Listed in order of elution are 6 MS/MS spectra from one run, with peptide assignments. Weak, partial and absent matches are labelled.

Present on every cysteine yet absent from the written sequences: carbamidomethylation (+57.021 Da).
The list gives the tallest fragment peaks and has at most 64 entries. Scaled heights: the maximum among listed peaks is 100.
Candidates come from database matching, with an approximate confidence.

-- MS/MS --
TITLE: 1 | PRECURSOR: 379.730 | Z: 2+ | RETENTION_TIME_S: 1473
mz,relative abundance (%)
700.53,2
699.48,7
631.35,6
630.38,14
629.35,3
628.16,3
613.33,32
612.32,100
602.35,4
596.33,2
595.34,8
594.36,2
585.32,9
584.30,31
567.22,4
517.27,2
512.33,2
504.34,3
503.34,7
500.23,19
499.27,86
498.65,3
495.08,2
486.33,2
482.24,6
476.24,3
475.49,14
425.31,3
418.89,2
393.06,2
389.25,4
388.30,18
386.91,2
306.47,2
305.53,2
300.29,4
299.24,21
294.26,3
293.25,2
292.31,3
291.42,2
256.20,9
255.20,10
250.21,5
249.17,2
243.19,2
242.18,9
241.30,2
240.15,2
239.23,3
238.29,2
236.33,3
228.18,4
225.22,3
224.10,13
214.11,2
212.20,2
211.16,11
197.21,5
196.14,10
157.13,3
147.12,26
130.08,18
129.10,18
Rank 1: RAAAEIK
Confidence: likely, 80%
Alternative assignments: none of these, unlikely, 20%
Peak labels:
129.10	a1 or y1-H2O
147.12	y1
211.16	b2-NH3
228.18	b2
242.18	y2-H2O
299.24	b3
482.24	b5-NH3
499.27	b5
500.23	b5 iso1
595.34	b6-NH3
596.33	b6-NH3 iso1
602.35	y6
612.32	b6
613.33	b6 iso1

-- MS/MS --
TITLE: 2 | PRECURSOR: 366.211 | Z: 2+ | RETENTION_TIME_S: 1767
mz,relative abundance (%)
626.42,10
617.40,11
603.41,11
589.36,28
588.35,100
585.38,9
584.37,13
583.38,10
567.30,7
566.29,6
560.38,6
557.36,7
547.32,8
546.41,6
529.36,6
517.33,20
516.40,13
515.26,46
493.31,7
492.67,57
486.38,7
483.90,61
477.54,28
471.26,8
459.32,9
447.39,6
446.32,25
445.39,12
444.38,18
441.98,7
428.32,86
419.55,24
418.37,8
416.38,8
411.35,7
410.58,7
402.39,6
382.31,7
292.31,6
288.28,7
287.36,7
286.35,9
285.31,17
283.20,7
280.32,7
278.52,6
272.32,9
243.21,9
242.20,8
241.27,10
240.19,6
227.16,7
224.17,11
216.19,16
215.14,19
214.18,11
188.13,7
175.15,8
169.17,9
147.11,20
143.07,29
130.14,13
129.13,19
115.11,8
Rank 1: no reliable match

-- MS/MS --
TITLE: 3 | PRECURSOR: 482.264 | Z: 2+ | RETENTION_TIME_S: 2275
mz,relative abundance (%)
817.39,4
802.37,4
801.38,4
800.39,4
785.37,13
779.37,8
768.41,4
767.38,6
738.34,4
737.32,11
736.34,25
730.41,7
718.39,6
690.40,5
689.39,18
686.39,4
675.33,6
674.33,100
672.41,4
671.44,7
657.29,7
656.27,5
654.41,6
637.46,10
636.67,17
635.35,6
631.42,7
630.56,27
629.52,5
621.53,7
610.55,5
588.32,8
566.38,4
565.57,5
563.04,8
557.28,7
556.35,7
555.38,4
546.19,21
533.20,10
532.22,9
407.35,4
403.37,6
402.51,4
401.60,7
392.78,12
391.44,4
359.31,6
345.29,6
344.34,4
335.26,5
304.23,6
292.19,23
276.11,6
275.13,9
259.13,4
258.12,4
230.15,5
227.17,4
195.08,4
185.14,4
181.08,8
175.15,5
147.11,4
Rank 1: unknown

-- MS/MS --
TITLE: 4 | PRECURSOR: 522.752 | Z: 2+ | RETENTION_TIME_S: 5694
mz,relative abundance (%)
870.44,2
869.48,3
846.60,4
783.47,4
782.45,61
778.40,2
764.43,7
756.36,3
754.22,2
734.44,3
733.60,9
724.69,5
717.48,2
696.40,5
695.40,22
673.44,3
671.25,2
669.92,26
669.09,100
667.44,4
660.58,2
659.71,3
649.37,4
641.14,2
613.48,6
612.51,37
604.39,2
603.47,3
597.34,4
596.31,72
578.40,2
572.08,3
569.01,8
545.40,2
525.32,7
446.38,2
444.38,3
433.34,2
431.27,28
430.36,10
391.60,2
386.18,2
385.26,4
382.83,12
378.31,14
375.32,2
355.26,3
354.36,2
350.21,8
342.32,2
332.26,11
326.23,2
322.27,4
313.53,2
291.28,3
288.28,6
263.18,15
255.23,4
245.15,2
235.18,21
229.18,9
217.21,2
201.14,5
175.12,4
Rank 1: DFSVAFSGSK
Confidence: probable, 95%
Peak labels:
235.18	a2
245.15	b2-H2O
263.18	b2
291.28	y3
322.27	a3
332.26	b3-H2O
350.21	b3
378.31	y4
382.83	y8-H2O++
431.27	b4-H2O
525.32	y5
578.40	y6-H2O
596.31	y6
597.34	y6 iso1
649.37	b6-H2O
667.44	b6
695.40	y7
696.40	y7 iso1
764.43	y8-H2O
782.45	y8

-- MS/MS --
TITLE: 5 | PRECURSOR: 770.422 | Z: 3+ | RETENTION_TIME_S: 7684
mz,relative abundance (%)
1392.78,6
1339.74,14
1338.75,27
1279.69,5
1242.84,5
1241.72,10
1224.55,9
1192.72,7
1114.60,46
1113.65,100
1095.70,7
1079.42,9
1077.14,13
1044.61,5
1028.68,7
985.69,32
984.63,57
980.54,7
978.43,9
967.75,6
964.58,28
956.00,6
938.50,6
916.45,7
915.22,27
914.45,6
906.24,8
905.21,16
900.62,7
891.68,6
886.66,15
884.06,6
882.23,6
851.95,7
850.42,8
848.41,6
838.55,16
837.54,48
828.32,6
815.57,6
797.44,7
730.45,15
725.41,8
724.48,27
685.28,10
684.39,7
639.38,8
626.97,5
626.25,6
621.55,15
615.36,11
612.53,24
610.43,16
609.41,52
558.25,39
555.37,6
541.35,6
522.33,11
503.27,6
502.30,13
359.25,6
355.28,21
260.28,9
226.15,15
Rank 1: no peptide assigned

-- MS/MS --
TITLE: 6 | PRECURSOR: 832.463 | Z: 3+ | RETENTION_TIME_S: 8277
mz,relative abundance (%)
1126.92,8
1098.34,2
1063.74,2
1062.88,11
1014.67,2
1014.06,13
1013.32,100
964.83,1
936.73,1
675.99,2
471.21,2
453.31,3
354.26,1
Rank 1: unassigned

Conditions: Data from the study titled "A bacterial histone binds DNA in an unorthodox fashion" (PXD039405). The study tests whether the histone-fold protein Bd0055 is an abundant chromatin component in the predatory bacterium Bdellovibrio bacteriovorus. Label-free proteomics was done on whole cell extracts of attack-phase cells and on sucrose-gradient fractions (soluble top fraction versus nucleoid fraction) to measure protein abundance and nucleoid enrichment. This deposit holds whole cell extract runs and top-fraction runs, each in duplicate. Recorded for this sample: organism: Bdellovibrio bacteriovorus; material: cells; extract: sucrose gradient top fraction (soluble cytosolic proteins); method: LTQ Orbitrap Velos, CID, 120 min stepped gradient. For digestion, trypsin was used. The technique used to fragment the peptides was CID. The fragment scans are low resolution (about ±0.5 m/z).